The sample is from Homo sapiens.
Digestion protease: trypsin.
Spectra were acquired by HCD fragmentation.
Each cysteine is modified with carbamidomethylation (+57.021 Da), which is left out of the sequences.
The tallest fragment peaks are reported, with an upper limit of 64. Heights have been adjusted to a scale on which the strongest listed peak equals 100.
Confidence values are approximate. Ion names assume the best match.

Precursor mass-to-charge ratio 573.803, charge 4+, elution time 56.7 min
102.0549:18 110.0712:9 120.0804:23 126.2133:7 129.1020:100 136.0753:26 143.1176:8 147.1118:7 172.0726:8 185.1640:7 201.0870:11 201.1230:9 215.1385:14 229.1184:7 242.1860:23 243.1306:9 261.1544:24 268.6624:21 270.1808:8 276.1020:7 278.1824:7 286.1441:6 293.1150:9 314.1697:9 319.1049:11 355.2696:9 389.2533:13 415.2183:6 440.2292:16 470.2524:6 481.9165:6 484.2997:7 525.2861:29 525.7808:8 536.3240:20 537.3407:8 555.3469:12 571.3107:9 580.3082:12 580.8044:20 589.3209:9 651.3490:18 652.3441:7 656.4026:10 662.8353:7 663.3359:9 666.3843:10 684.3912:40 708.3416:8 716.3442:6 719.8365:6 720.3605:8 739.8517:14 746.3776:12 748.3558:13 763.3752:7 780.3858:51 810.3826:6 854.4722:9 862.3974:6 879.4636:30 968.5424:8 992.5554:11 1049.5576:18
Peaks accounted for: 129.1020 -> y1-H2O | 780.3858 -> y6 | 684.3912 -> b6 | 879.4636 -> y7 | 525.2861 -> y9++ | 261.1544 -> y2 | 120.0804 -> immonium F | 242.1860 -> b2 | 268.6624 -> y4++ | 580.8044 -> y10-NH3++ | 536.3240 -> y4 | 102.0549 -> immonium E | 1049.5576 -> y9 | 651.3490 -> y5 | 440.2292 -> y7++ | 739.8517 -> y13-NH3++ | 389.2533 -> y3 | 748.3558 -> y13++ | 555.3469 -> b5 | 580.3082 -> y10-H2O++ | 201.0870 -> internal EA | 992.5554 -> y8 | 319.1049 -> internal GNM(ox) | 666.3843 -> b6-H2O | 355.2696 -> b3 | 589.3209 -> y10++ | 201.1230 -> internal VE-CO | 314.1697 -> internal LEA | 663.3359 -> y11++ M+1 | 968.5424 -> b9 | 537.3407 -> b5-H2O | 270.1808 -> internal GLV | 172.0726 -> internal GN | 229.1184 -> internal VE | 763.3752 -> y6-NH3 | 662.8353 -> y11++ | 276.1020 -> internal M(ox)Q | 278.1824 -> b5++ | 147.1118 -> y1
Peptide call: LKLEAELGNM(ox)QGLVEDFKNK, 0.99
PTMs: oxidation on M10 | Molecular formula: C100H166N26O33S | Bond coverage: 16 of 19 | Measured neutral mass: 2291.183 Da | Residues whose order the peaks leave open: L1-K2, E4-A5, G8-N9